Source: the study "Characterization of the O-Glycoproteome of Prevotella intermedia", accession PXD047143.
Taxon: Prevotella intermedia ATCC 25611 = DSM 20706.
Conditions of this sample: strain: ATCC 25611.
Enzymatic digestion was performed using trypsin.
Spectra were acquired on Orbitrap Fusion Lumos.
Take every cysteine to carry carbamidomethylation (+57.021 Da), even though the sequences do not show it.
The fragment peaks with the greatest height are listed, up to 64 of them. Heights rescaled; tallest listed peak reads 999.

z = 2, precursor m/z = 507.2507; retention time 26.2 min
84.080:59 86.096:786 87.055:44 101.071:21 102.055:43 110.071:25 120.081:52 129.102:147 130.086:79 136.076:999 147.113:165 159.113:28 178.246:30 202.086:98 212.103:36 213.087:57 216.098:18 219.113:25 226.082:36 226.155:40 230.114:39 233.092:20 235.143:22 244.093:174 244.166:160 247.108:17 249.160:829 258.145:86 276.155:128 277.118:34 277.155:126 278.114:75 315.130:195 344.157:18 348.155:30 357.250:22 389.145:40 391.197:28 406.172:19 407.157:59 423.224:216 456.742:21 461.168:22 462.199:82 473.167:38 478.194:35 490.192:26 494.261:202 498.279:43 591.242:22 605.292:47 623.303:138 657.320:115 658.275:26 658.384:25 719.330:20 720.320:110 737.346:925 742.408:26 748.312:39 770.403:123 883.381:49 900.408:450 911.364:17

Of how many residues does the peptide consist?
A total of 8 residues.

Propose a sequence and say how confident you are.
- LYNEAFEK, high

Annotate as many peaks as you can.
imm(K-NH3)	84.080
imm(L/I)	86.096
imm(N)	87.055
imm(E)	102.055
imm(F)	120.081
y1-H2O	129.102
y1-NH3	130.086
imm(Y)	136.076
y1	147.113
internal-NE-CO	216.098
internal-AF	219.113
internal-NE-H2O	226.082
internal-NE	244.093
a2	249.160
y2-H2O	258.145
y2	276.155
internal-FE	277.118
b2	277.155
internal-YN	278.114
internal-NEA	315.130
internal-EAF	348.155
internal-YNE-H2O	389.145
b3	391.197
internal-YNE	407.157
y3	423.224
internal-NEAF	462.199
internal-YNEA	478.194
y4	494.261
y5-H2O	605.292
y5	623.303
y6-H2O	719.330
y6-NH3	720.320
y6	737.346
y7-NH3	883.381
y7	900.408

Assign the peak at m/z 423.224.
At m/z 423.224: y3, corresponding to the last 3 residues (FEK), charge 1+.

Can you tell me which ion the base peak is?
m/z 136.076, ion imm(Y), the immonium ion of tyrosine.

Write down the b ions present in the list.
b2 and b3.

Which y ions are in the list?
y1, y2, y3, y4, y5, y6 and y7.